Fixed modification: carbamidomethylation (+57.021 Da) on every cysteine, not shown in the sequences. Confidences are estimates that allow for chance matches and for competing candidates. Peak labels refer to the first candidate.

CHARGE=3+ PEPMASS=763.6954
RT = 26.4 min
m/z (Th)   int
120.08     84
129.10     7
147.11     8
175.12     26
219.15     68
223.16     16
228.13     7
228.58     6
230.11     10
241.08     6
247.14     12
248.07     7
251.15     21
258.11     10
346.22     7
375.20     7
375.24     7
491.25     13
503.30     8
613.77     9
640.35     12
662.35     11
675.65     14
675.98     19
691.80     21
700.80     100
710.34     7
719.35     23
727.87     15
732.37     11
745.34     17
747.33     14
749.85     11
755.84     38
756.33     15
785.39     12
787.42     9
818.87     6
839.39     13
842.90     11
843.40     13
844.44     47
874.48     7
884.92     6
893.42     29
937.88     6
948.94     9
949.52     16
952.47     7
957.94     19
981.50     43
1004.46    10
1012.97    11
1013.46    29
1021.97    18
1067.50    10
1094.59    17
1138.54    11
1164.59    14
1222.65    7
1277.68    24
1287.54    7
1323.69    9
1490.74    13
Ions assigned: 120.08 -> imm F, 219.15 -> a(2), 844.44 -> y(7), 981.50 -> y(8), 893.42 -> y(15)++, 1013.46 -> y(17)-NH3++, 175.12 -> y(1), 251.15 -> internal LH, 1021.97 -> y(17)++, 1094.59 -> y(9), 223.16 -> internal LH-CO, 727.87 -> y(12)++, 491.25 -> y(8)++, 843.40 -> y(14)++ M+1, 247.14 -> b(2), 640.35 -> y(5), 785.39 -> y(13)++, 662.35 -> y(11)++, 1012.97 -> y(17)-H2O++, 842.90 -> y(14)++, 230.11 -> internal TQ, 258.11 -> internal QE, 787.42 -> y(6), 948.94 -> y(16)-H2O++, 1323.69 -> y(11), 503.30 -> y(4), 1222.65 -> y(10), 228.13 -> internal VQ, 375.20 -> b(3), 375.24 -> y(3), 884.92 -> y(15)-NH3++
Peptide call: FVQETDDMTQLHGFHQSLR (prob. 0.99)
Mods: none; Formula: C99H149N29O32S; Calculated mass: 2288.0644 Da; Explained intensity: 54%; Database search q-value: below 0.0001; Species: Homo sapiens; Residues the ladder does not order: F1-V2, S17-L18

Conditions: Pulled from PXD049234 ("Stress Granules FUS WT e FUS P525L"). Species: Homo sapiens. The study characterises the protein content of stress granules in a neural human cell model carrying wild-type FUS or the ALS-linked FUS P525L mutant. Stress granules induced by arsenite were immunoprecipitated through GFP-tagged G3BP1, with beads-only controls, in triplicate. Recorded for this sample: material: stress granule immunoprecipitate; genotype: FUS P525L; treatment: anti-GFP pull-down (GFP-G3BP1); stress: sodium arsenite 0.5 mM. Proteins were proteolysed with trypsin. Tandem mass spectra were obtained on Orbitrap Exploris 480 by means of HCD fragmentation.